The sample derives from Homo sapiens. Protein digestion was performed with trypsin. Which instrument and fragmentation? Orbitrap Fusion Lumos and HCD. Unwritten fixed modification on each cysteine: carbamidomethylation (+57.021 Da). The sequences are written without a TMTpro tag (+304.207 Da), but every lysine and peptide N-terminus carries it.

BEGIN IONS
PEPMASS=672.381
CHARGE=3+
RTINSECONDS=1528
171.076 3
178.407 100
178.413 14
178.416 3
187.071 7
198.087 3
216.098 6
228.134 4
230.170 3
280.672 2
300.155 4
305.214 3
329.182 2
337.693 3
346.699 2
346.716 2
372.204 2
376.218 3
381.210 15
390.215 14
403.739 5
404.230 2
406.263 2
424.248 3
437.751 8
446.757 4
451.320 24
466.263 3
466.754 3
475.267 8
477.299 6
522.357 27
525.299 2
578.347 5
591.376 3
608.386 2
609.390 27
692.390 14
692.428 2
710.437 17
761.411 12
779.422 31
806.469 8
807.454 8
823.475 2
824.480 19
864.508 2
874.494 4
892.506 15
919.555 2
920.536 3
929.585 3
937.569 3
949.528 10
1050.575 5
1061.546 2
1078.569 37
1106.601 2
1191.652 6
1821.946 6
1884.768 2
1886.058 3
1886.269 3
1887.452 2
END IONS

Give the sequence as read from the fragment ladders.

Precursor neutral mass is 2014.121 Da (m/z 672.381, charge state 3+).

y ladder (C-terminus first), start = water + proton (19.018):
y1 451.320: +432.302 = K(+304.21)
y2 522.357: +71.037 = A
y3 609.390: +87.033 = S
y4 710.437: +101.047 = T
y5 824.480: +114.043 = N
y6 937.569: +113.089 = L/I
Taking the last y ion from MH+ leaves 1077.56 = a gap, not read here

b series, reading in from the N-terminus, initial value a proton (1.007):
b1 406.263: +405.256 = T with the terminal +304.21
b2 477.299: +71.036 = A
b3 578.347: +101.048 = T
b4 692.390: +114.043 = N
b5 779.422: +87.032 = S
b6 892.506: +113.084 = L/I
b7 949.528: +57.022 = G
b8 1078.569: +129.041 = E
b9 1191.652: +113.083 = L/I

It matches TATNSLGEINTSAK, which is 2014.119 Da by calculation. The masses do not tell L from I, so that choice is not read from the ladders.

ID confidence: high, 99%
Ions assigned:
451.320	y(1) +K
522.357	y(2) +A
609.390	y(3) +S
710.437	y(4) +T
824.480	y(5) +N
937.569	y(6) +I
406.263	b(1) +T
477.299	b(2) +A
578.347	b(3) +T
692.390	b(4) +N
779.422	b(5) +S
892.506	b(6) +L
949.528	b(7) +G
1078.569	b(8) +E
1191.652	b(9) +I
591.376	y(3)-H2O
692.428	y(4)-H2O
346.716	y(4)-H2O++
806.469	y(5)-H2O
807.454	y(5)-NH3
403.739	y(5)-H2O++
404.230	y(5)-NH3++
919.555	y(6)-H2O
920.536	y(6)-NH3
525.299	y(7)-NH3++
1106.601	y(8)-NH3
761.411	b(5)-H2O
874.494	b(6)-H2O
1061.546	b(8)-NH3
864.508	a(6)
1050.575	a(8)
187.071	internal-GE
198.087	internal-TN-H2O
216.098	internal-TN
228.134	internal-IN
300.155	internal-LGE
329.182	internal-INT
305.214	cleaved tag